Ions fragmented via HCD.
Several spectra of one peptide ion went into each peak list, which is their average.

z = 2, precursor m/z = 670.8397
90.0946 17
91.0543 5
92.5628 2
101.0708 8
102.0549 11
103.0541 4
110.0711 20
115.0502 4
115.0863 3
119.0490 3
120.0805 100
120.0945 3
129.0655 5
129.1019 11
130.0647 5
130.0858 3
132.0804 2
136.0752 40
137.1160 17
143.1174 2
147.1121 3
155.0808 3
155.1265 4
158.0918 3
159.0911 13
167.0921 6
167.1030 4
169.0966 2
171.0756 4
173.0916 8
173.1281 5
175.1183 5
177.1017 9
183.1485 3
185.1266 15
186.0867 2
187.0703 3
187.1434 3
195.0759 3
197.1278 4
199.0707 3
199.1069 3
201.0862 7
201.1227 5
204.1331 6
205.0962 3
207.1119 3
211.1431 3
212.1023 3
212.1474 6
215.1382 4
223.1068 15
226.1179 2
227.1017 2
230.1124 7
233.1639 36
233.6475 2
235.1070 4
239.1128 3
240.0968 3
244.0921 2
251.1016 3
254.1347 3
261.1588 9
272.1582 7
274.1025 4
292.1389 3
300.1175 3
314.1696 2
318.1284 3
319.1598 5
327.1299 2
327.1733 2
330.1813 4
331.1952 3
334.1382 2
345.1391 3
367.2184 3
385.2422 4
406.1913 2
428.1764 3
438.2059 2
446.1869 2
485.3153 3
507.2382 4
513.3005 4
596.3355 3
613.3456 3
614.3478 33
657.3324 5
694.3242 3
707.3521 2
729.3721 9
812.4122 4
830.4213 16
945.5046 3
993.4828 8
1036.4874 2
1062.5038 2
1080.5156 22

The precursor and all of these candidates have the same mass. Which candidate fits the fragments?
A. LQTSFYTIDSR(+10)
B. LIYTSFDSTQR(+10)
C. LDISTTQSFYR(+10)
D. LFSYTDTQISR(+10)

Option D, LFSYTDTQISR(+10).

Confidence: 99%
Annotation: 101.0708 = Imm-Q; 120.0805 = Imm-F; 136.0752 = Imm-Y; 173.1281 = internal IS-28; 185.1266 = y1; 201.1227 = internal IS; 207.1119 = internal FS-28; 212.1023 = internal TQ-18; 223.1068 = internal SY-28; 230.1124 = internal TQ; 233.1639 = a2; 235.1070 = internal FS; 251.1016 = internal SY; 261.1588 = b2; 272.1582 = y2; 300.1175 = internal TDT-18; 318.1284 = internal TDT; 327.1299 = internal DTQ-18; 330.1813 = b3-18; 345.1391 = internal DTQ; 385.2422 = y3; 446.1869 = internal TDTQ; 513.3005 = y4; 596.3355 = y5-18; 614.3478 = y5; 729.3721 = y6; 812.4122 = y7-18; 830.4213 = y7; 993.4828 = y8; 1062.5038 = y9-18; 1080.5156 = y9